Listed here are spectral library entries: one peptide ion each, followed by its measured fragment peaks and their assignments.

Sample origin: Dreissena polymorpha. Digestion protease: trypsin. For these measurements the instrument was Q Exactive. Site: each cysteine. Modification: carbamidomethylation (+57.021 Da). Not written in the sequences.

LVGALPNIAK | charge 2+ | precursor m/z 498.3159
185.165 | 100.0 [a_2]
86.097 | 87.7 [immonium L/I]
542.329 | 39.9 [y_5]
783.471 | 39.7 [y_8]
72.081 | 33.0 [immonium V]
213.160 | 29.6 [b_2]
458.271 | 28.4
212.103 | 17.7 [internal-PN]
325.186 | 17.1 [internal-LPN]
120.081 | 15.7
70.066 | 12.6 [immonium P]
129.102 | 9.1 [y_1-H2O]
136.076 | 8.7
396.225 | 7.3 [internal-ALPN]
655.410 | 7.1 [y_6]
270.180 | 7.1 [b_3]
566.333 | 5.6
175.119 | 5.4
670.350 | 5.2
882.537 | 5.1 [y_9]
84.081 | 5.0 [immonium K-NH3]
331.234 | 4.8 [y_3]
335.678 | 4.7
147.113 | 4.6 [y_1]
453.243 | 4.5
297.193 | 4.4
538.333 | 4.3
242.150 | 4.1 [internal-GAL]
228.135 | 4.0 [internal-NI]
313.222 | 3.5 [y_3-H2O]
227.102 | 3.3
229.127 | 2.9
171.149 | 2.7
218.149 | 2.0 [y_2]
104.053 | 2.0
549.305 | 1.9
84.045 | 1.9
213.086 | 1.9
74.061 | 1.6
130.086 | 1.6 [y_1-NH3]
110.072 | 1.6
525.301 | 1.5 [y_5-NH3]
726.450 | 1.4 [y_7]
101.071 | 1.4
637.367 | 1.4
157.097 | 1.3 [internal-VG]
609.375 | 1.3
341.219 | 1.3 [b_4]
428.251 | 1.3 [y_4-NH3]
197.128 | 1.2
620.336 | 1.2
573.296 | 1.2
185.092 | 1.2
226.155 | 1.2
355.236 | 1.2
524.297 | 1.2
828.485 | 1.1
102.055 | 1.1
368.229 | 1.1
436.219 | 1.1
157.170 | 1.0
201.123 | 1.0 [y_2-NH3]
133.042 | 1.0
Estimated confidence: 0.99

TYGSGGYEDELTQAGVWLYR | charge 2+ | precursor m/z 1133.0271
1093.580 | 100.0 [y_9]
637.346 | 65.9 [y_4]
864.474 | 65.7 [y_7]
793.437 | 65.6 [y_6]
237.123 | 54.7 [a_2]
992.532 | 54.2 [y_8]
1206.663 | 53.3 [y_10]
1450.735 | 53.2 [y_12]
1579.775 | 53.1 [y_13]
175.119 | 40.5 [y_1]
1335.708 | 39.3 [y_11]
451.267 | 28.6 [y_3]
338.182 | 27.9 [y_2]
1856.894 | 20.2 [y_16]
265.118 | 20.2 [b_2]
505.203 | 17.8 [b_6-H2O]
1742.847 | 17.5 [y_14]
1799.859 | 15.8 [y_15]
2000.941 | 14.8 [y_18]
1743.821 | 14.7
736.422 | 13.3
242.150 | 12.4
214.154 | 11.9
1561.755 | 11.4 [y_13-H2O]
975.509 | 10.1 [y_8-NH3]
341.219 | 10.0
851.408 | 9.5
1858.858 | 9.3
322.139 | 9.1 [b_3]
197.128 | 8.6
1317.684 | 8.6 [y_11-H2O]
668.263 | 8.4 [b_7-H2O]
394.171 | 8.3
404.156 | 7.9
1357.574 | 7.2
1208.655 | 7.2
363.198 | 7.0
929.474 | 6.9
1242.543 | 6.7
321.154 | 6.5 [y_2-NH3]
1433.711 | 6.2 [y_12-NH3]
304.129 | 6.1 [b_3-H2O]
193.098 | 6.1 [internal-YG-CO]
487.194 | 6.0
1113.499 | 6.0
1943.899 | 5.8 [y_17]
797.309 | 5.8 [b_8-H2O]
1790.724 | 5.7
337.150 | 5.7
293.113 | 5.7 [internal-YE]
422.169 | 5.7
1318.668 | 5.6
976.492 | 5.6
448.185 | 5.5 [b_5-H2O]
658.288 | 5.5
994.527 | 5.5
620.317 | 5.4 [y_4-NH3]
723.315 | 5.3
777.267 | 5.3
278.113 | 5.3 [internal-GGY]
1944.932 | 5.2
650.258 | 5.1
221.092 | 5.1 [internal-YG]
230.113 | 5.1 [internal-TQ]
592.271 | 5.1
533.201 | 5.0
648.233 | 5.0
342.141 | 4.8
376.159 | 4.8
202.082 | 4.7 [internal-GSG]
347.134 | 4.6
765.406 | 3.9
240.133 | 3.1
1076.545 | 3.0 [y_9-NH3]
1247.614 | 3.0
324.192 | 3.0
991.400 | 2.9
1086.519 | 2.9
259.104 | 2.9 [internal-GSGG]
1224.536 | 2.9
1115.514 | 2.9
185.092 | 2.8
365.145 | 2.8 [internal-YGSG]
224.140 | 2.8
226.119 | 2.8
1182.616 | 2.7
1319.688 | 2.7
966.433 | 2.7
666.234 | 2.7
815.320 | 2.7 [b_8]
488.183 | 2.7
1678.767 | 2.7
308.124 | 2.6 [internal-YGS]
1189.615 | 2.6
1465.766 | 2.6
1049.535 | 2.6
524.225 | 2.6
551.208 | 2.5
793.276 | 2.5
377.145 | 2.4
Estimated confidence: 0.99

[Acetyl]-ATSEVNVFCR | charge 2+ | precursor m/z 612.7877
695.329 | 100.0 [y_5]
129.102 | 90.9
794.396 | 84.6 [y_6]
482.218 | 59.5 [y_3]
86.097 | 58.3
266.113 | 54.2
284.124 | 51.5 [b_3-H2O]
175.119 | 40.4 [y_1]
413.166 | 40.3 [b_4-H2O]
923.441 | 38.1 [y_7]
197.092 | 30.3 [b_2-H2O]
120.081 | 27.8 [immonium F]
1010.475 | 27.2 [y_8]
215.103 | 25.2 [b_2]
866.512 | 21.7
581.285 | 21.3 [y_4]
199.071 | 21.0 [internal-SE-H2O]
217.082 | 18.8 [internal-SE]
136.075 | 18.8
795.413 | 18.2
436.185 | 18.1
318.124 | 17.7 [y_2-NH3]
147.113 | 17.5
335.150 | 17.2 [y_2]
395.155 | 17.2
549.272 | 16.6
662.354 | 16.2
171.077 | 15.5 [internal-TS-H2O]
300.119 | 15.5
189.087 | 14.6 [internal-TS]
110.072 | 13.8
431.178 | 13.6 [b_4]
430.193 | 13.3 [internal-SEVN]
256.129 | 13.2
761.425 | 13.1
114.055 | 12.3 [b_1]
101.072 | 11.5
465.191 | 11.3 [y_3-NH3]
130.086 | 11.1
412.182 | 11.1
214.118 | 10.9 [internal-VN]
201.123 | 9.9 [internal-EV-CO]
159.092 | 9.6
185.165 | 9.4
535.324 | 9.3
678.303 | 8.8 [y_5-NH3]
213.160 | 8.6
323.136 | 8.0
485.272 | 8.0
102.055 | 8.0 [immonium E]
332.197 | 7.8
153.066 | 7.5
261.159 | 7.4
226.118 | 7.1
169.097 | 7.0
260.197 | 6.9
302.135 | 6.8 [b_3]
143.082 | 6.7
530.245 | 6.7 [b_5]
127.087 | 6.7
161.092 | 6.6 [internal-TS-CO]
905.426 | 5.7 [y_7-H2O]
891.413 | 4.7
290.080 | 3.8
186.124 | 3.7 [internal-VN-CO]
129.113 | 3.7 [immonium R]
796.483 | 3.7
706.298 | 3.7
143.118 | 3.6
357.068 | 3.6
962.456 | 3.5
116.071 | 3.4
258.145 | 3.4
155.117 | 3.4
244.130 | 3.2
282.107 | 3.2
389.218 | 3.1
762.416 | 3.1
308.105 | 3.0 [internal-FC]
183.113 | 3.0
133.043 | 3.0 [immonium C(cam)]
648.419 | 3.0
874.513 | 3.0
183.149 | 3.0
527.342 | 3.0
437.183 | 3.0
240.097 | 2.9
313.188 | 2.9 [internal-VNV]
690.345 | 2.9
254.111 | 2.9
407.154 | 2.9
219.113 | 2.9
165.102 | 2.8
229.118 | 2.8 [internal-EV]
130.065 | 2.7
199.180 | 2.7
1111.538 | 2.7
185.057 | 2.6
233.165 | 2.5
482.140 | 2.5
Estimated confidence: 0.99

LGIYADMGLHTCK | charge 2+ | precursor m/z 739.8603
129.102 | 100.0 [y_1-H2O]
136.076 | 91.0 [immonium Y]
288.203 | 82.7
199.180 | 79.7
147.113 | 72.5 [y_1]
110.072 | 71.2 [immonium H]
1195.521 | 66.3 [y_10]
1032.461 | 56.9 [y_9]
175.119 | 51.8
138.055 | 50.8
453.209 | 50.0
352.162 | 48.9
278.153 | 44.3
721.325 | 43.2
961.422 | 42.9 [y_8]
227.176 | 39.2
638.288 | 38.6
545.249 | 35.9 [y_4]
846.393 | 35.9 [y_7]
130.087 | 35.4 [y_1-NH3]
733.408 | 34.7
173.128 | 32.5
715.360 | 32.1 [y_6]
284.196 | 28.7 [b_3]
734.421 | 27.8
357.252 | 27.7
809.543 | 27.1
126.055 | 27.0
306.160 | 26.5
685.924 | 26.2
1208.631 | 25.5
120.081 | 24.7
204.086 | 23.7
307.143 | 23.7 [y_2]
168.065 | 22.6
171.112 | 22.3 [b_2]
239.114 | 21.3
563.256 | 20.6
314.206 | 19.5
408.190 | 18.9 [y_3]
249.160 | 18.7
104.053 | 18.3 [immonium M]
808.535 | 18.3
157.134 | 18.2
690.391 | 18.1
133.043 | 17.8 [immonium C(cam)]
1251.638 | 17.7
502.299 | 17.5
201.123 | 17.0
581.266 | 17.0
862.500 | 16.7
989.553 | 16.7
296.196 | 16.5
143.117 | 16.4 [a_2]
703.316 | 16.2
1173.577 | 16.0
930.495 | 15.9
262.086 | 15.8
207.113 | 15.6
128.107 | 15.4
119.082 | 15.2
143.081 | 14.8
604.823 | 14.5
1234.615 | 14.4
183.149 | 14.3
861.501 | 14.3
632.364 | 14.2
624.316 | 13.9
1233.619 | 13.8
718.404 | 13.7
1016.551 | 12.7
506.261 | 12.6
219.080 | 8.8
102.055 | 8.7
444.281 | 8.7
620.284 | 8.4
731.372 | 8.4
658.333 | 8.4 [y_5]
350.134 | 8.4 [internal-YAD]
435.199 | 8.4
129.066 | 8.3
197.128 | 8.2
878.475 | 8.2
290.079 | 8.2
527.239 | 8.1 [y_4-H2O]
185.128 | 8.1
639.304 | 8.1
1014.459 | 8.1
235.107 | 8.0
405.214 | 7.9 [internal-GIYA]
711.337 | 7.8
677.311 | 7.6
127.087 | 7.6
516.732 | 7.6 [y_9^2]
1164.598 | 7.6
788.338 | 7.5
215.139 | 7.4
799.383 | 7.4
1178.528 | 7.3
980.019 | 7.3
Estimated confidence: 0.99

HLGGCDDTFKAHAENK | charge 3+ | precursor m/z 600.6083
129.102 | 100.0 [y_1-H2O]
485.775 | 71.6
223.155 | 68.4 [a_2]
251.150 | 65.8 [b_2]
1003.526 | 38.2
890.435 | 36.9
819.395 | 35.4
502.264 | 33.8
199.144 | 32.0
688.371 | 24.5
214.342 | 21.5
261.155 | 20.2 [y_2]
171.149 | 19.8
755.283 | 17.8 [b_7]
147.113 | 17.5 [y_1]
775.337 | 11.1 [y_14^2]
209.103 | 11.0
226.118 | 10.7
175.119 | 10.3
461.233 | 10.1 [y_4]
178.134 | 9.9
598.290 | 9.5 [y_5]
669.328 | 9.3 [y_6]
130.086 | 9.0 [y_1-NH3]
312.227 | 8.3
551.795 | 8.0
797.420 | 8.0 [y_7]
244.130 | 7.6 [y_2-NH3]
440.265 | 7.1
283.176 | 7.0
970.546 | 6.7
640.248 | 6.2 [b_6]
372.186 | 5.7 [y_3-H2O]
409.237 | 5.6
445.716 | 5.4
390.200 | 5.3 [y_3]
159.986 | 5.2
Estimated confidence: 0.99

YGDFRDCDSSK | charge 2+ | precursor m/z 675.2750
129.102 | 100.0 [y_1-H2O]
136.075 | 74.3 [immonium Y]
147.112 | 58.7 [y_1]
1029.371 | 53.3 [b_8]
507.720 | 48.3 [y_8^2]
321.176 | 41.0 [y_3]
130.086 | 39.2 [y_1-NH3]
235.075 | 28.2
801.477 | 26.7
234.145 | 25.0 [y_2]
694.262 | 24.9
688.397 | 23.1
213.032 | 19.0
1001.566 | 17.5
350.102 | 16.0
754.313 | 15.8 [b_6]
930.522 | 15.3
1116.597 | 15.1
175.119 | 13.3
207.080 | 11.9
221.092 | 11.7 [b_2]
445.312 | 11.3
666.785 | 11.0
1014.437 | 11.0 [y_8]
1221.448 | 9.2
596.239 | 9.2 [y_5]
489.257 | 9.2
781.289 | 9.0
275.207 | 8.9
216.134 | 8.9 [y_2-H2O]
1203.653 | 8.4
169.135 | 7.8
1116.364 | 6.9
1203.395 | 6.3
336.119 | 5.4 [b_3]
1175.446 | 5.4
110.072 | 5.2
421.139 | 5.2
1204.435 | 5.1
866.300 | 5.0
574.356 | 4.9
129.113 | 4.8 [immonium R]
623.813 | 4.6
1186.461 | 4.5 [y_10]
957.390 | 4.5
120.081 | 4.3 [immonium F]
711.264 | 4.2 [y_6]
666.272 | 4.2 [prec-H2O^2]
886.338 | 4.2
252.108 | 4.2
850.319 | 4.1
414.199 | 4.1
985.425 | 4.1
550.180 | 4.0
593.742 | 4.0 [y_10^2]
593.310 | 3.9
233.132 | 3.9
127.086 | 3.8
171.076 | 3.8
643.834 | 3.8
499.209 | 3.8 [y_8-NH3^2]
286.103 | 3.7
1213.613 | 3.7
1098.374 | 3.7
813.722 | 3.6
868.331 | 3.5
700.340 | 3.5
865.954 | 3.5
143.081 | 3.4
611.297 | 3.3
670.663 | 3.3
498.715 | 3.2 [y_8-H2O^2]
682.334 | 3.2
657.279 | 3.2
175.071 | 3.2 [internal-SS]
737.030 | 3.1
867.327 | 3.1
622.270 | 3.0 [b_5-NH3]
158.091 | 2.8
115.050 | 2.7
193.098 | 2.6 [a_2]
129.065 | 2.5
133.043 | 2.5 [immonium C(cam)]
Estimated confidence: 0.99